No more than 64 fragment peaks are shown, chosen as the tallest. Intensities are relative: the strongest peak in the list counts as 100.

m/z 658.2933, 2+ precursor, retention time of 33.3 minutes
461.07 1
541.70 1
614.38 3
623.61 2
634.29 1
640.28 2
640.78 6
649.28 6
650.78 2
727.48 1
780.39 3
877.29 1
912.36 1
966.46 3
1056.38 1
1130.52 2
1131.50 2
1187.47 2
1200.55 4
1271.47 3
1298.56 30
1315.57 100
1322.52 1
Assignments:
mz,ion
614.38,y6
649.28,precursor-H2O++
727.48,y7
966.46,y9
1200.55,y11
1315.57,precursor
Matches:
* DAYGELPLIGSK with an iron(III) ion in place of three protons (+52.911 Da); the site is not settled (40%)
* another sequence or form (60%)

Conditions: The sample was taken from Periconia digitata. Sample details: strain: Y3 (CNCM I-4278); material: mycelium. Proteolytic enzyme: trypsin. Data acquired on timsTOF Pro.